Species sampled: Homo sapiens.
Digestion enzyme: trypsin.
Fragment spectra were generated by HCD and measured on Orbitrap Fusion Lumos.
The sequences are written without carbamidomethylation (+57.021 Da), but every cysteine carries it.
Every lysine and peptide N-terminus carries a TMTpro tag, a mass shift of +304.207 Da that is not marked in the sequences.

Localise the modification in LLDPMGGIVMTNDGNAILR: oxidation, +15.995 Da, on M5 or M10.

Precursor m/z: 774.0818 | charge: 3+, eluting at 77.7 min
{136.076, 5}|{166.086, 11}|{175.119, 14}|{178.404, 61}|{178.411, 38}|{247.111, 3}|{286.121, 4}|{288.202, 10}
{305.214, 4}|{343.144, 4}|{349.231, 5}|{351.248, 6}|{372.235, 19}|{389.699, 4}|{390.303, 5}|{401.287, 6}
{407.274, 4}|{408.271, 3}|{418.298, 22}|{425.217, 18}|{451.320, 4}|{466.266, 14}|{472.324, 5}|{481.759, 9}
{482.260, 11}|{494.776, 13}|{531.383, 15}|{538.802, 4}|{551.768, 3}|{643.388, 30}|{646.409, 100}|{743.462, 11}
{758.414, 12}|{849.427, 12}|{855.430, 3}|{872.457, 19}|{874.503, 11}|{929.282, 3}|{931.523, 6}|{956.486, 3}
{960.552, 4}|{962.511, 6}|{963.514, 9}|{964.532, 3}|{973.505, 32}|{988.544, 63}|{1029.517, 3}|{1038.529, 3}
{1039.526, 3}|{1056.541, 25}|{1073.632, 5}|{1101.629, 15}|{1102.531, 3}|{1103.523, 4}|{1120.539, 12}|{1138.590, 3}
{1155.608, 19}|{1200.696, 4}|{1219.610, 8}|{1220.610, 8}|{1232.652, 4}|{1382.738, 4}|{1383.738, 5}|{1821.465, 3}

The modification is placed on M10, which gives LLDPMGGIVM[Oxidation]TNDGNAILR. It is M10, and not M5, that fits b7 at 988.544, b8 at 1101.629 and y10 at 1120.539.

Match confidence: near certain
Ions assigned: 175.119 y1, 247.111 internal VM[Oxidation], 286.121 internal PMG, 288.202 y2, 305.214 tag ion, 343.144 internal PMGG, 390.303 a1, 401.287 y3, 418.298 b1, 472.324 y4, 531.383 b2, 551.768 y10-H2O++, 643.388 y6, 646.409 b3, 743.462 b4, 758.414 y7, 855.430 y8-NH3, 872.457 y8, 874.503 b5, 931.523 b6, 956.486 y9-NH3, 960.552 a7, 973.505 y9, 988.544 b7, 1056.541 y10-CH4SO, 1073.632 a8, 1101.629 b8, 1102.531 y10-H2O, 1103.523 y10-NH3, 1120.539 y10, 1155.608 y11-CH4SO, 1200.696 b9, 1219.610 y11, 1220.610 y11 isotope, 1382.738 y14-CH4SO, 1383.738 y14-CH4SO isotope